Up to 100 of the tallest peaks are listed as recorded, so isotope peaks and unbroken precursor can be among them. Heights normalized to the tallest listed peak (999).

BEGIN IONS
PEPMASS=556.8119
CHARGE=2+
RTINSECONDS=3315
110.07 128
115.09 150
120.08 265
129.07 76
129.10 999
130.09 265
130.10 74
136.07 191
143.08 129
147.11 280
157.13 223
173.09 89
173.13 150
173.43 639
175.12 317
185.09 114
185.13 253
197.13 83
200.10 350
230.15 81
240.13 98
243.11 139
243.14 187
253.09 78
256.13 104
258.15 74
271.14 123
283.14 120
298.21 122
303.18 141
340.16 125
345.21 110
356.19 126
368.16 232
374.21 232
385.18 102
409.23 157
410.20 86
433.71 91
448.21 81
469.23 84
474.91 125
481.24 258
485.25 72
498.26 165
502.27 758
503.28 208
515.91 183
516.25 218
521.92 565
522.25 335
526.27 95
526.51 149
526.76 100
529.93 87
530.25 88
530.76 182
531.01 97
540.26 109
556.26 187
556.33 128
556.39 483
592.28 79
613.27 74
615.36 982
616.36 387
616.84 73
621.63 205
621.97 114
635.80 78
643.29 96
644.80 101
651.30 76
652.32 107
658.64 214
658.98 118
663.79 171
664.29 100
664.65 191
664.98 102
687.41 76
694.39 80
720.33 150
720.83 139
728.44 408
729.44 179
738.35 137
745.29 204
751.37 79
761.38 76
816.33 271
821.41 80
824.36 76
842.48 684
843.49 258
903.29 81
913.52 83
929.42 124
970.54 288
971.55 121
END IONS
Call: AAGANLIQAQR, very strong
PTMs: none; Calculated monoisotopic mass: 1111.6098 Da; Precursor error: -0.5 ppm; Share of listed intensity explained: 37%; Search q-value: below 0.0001; Source protein: 6-phosphogluconate dehydrogenase, decarboxylating (gndA, A0A3E2VEC0); Position in protein: 435-445; Neutral mass: 1111.609 Da; Order not shown by the fragments: none
Annotation:
y(5) 615.36
y(4) 502.27
y(7) 842.48
y(6) 728.44
y(5) iso1 616.36
b(3) 200.10
y(1) 175.12
y(9) 970.54
b(6)-NH3 481.24
y(7) iso1 843.49
b(5)-NH3 368.16
y(3) 374.21
y(4) iso1 503.28
a(4) 243.14
y(6) iso1 729.44
b(6) 498.26
a(2) 115.09
y(2) 303.18
int(GAN) 243.11
b(2) 143.08
int(GANL) 356.19
b(4) 271.14
y(9) iso1 971.55
b(5) 385.18
y(8) 913.52

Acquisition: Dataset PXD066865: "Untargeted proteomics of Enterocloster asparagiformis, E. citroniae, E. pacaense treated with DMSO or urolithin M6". The digesting enzyme was trypsin. Instrument = Orbitrap Fusion.